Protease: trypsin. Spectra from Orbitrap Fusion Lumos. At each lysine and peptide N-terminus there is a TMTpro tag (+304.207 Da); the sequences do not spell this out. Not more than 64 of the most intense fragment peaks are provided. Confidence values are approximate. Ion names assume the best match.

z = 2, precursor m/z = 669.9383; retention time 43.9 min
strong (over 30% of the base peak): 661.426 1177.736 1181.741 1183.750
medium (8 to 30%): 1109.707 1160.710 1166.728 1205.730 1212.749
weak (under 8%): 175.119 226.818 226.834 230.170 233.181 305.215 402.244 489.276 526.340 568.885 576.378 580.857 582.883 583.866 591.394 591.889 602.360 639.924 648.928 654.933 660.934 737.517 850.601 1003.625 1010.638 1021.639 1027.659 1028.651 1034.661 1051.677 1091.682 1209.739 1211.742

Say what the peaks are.
175.12 (y1) | 305.22 (cleaved tag) | 402.24 (y4) | 489.28 (y5) | 526.34 (b5(2+)) | 582.88 (b6(2+)) | 602.36 (y6) | 660.93 (parent-H2O(2+)) | 661.43 (parent-NH3(2+)) | 737.52 (b1) | 850.60 (b2) | 1051.68 (b5)

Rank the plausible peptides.
KLSGGIR
Assignment confidence: almost certain
Next best: nothing close

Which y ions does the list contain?
y1, y4, y5 and y6.

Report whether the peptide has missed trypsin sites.
n = 1; after K1.

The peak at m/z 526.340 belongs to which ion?
Ion: b5(2+). m/z: 526.340. Corresponds to the first 5 residues (KLSGG), charge 2+.

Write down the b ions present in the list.
b1, b2, b5 and b6.